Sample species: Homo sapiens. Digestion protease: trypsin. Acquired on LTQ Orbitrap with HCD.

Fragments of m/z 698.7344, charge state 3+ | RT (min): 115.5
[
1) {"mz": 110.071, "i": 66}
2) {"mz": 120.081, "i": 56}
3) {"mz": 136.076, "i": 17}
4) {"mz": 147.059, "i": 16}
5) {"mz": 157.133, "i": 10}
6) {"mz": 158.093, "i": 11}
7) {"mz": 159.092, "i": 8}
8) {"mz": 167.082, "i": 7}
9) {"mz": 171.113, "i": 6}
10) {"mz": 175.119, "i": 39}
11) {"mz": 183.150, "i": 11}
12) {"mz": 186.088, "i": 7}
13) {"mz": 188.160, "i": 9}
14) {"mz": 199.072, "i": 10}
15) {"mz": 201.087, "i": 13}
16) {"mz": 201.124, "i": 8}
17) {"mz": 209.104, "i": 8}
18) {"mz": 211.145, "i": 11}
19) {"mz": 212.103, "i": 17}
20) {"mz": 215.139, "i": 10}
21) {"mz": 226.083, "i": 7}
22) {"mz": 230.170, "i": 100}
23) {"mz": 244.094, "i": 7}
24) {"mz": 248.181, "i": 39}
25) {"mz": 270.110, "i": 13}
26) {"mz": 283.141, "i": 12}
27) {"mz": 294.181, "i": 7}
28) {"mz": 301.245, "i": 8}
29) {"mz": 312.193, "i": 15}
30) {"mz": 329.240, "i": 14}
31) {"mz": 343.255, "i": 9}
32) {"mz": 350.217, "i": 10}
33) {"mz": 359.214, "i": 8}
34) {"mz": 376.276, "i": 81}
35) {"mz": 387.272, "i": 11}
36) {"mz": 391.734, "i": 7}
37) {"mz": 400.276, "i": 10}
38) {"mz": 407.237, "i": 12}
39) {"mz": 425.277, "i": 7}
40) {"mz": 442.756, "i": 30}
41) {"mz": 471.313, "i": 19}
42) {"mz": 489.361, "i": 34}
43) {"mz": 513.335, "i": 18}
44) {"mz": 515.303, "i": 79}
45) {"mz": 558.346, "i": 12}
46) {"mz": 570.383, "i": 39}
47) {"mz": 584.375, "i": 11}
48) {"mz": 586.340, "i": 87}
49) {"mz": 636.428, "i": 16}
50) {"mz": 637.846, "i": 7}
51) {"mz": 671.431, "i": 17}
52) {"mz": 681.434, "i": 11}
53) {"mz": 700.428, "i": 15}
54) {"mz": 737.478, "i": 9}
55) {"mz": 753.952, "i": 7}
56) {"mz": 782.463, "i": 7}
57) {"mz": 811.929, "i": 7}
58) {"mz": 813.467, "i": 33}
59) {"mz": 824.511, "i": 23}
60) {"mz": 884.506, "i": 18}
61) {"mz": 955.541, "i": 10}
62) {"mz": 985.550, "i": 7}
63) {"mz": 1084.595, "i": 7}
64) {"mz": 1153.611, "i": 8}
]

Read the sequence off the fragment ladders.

Taking the precursor at m/z 698.7344 with its charge of 3+, we get a neutral mass of 2093.181 Da.

Series: y; read from: C-terminus; start: water plus a proton (19.018):
y1 376.276: +357.258 = K(+229.16)
y2 489.361: +113.085 = L/I
y3 636.428: +147.067 = F
y4 737.478: +101.050 = T
y5 824.511: +87.033 = S
Going from the last y ion to the whole peptide (MH+): 1269.68 = a gap, not read here

We read the b series from the N-terminus, starting from a proton (1.007):
b1 343.255: +342.248 = L/I with the terminal +229.16
b2 400.276: +57.021 = G
b3 471.313: +71.037 = A
b4 570.383: +99.070 = V
b6 813.467: +243.084 = a gap that fits D + Q, or E + N, or G + W (order open)
b7 884.506: +71.039 = A
b8 955.541: +71.035 = A

Across the two ladders, b 955.541 to the complement of y 824.511: 315.14 = a gap, not read here

That gives [TMT6plex]-LGAV(243.084 Da)AA(315.14 Da)STFLK[TMT6plex]; these steps do not settle the rest. L = Leu or Ile.

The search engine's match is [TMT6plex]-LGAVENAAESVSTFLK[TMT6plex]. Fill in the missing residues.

243.084: EN, 243.086 by calculation
315.14: ESV, 315.143 by calculation
Whole peptide: calculated 2093.177 Da, measured 2093.181.

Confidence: 99%
Identified fragments: imm F at 120.08, whole tag at 230.17, b1 at 343.26, y1 at 376.28, b2 at 400.28, b3 at 471.31, y2 at 489.36, b4 at 570.38, y3 at 636.43, y4 at 737.48, b6 at 813.47, y5 at 824.51, b7 at 884.51, b8 at 955.54, b10-H2O at 1153.61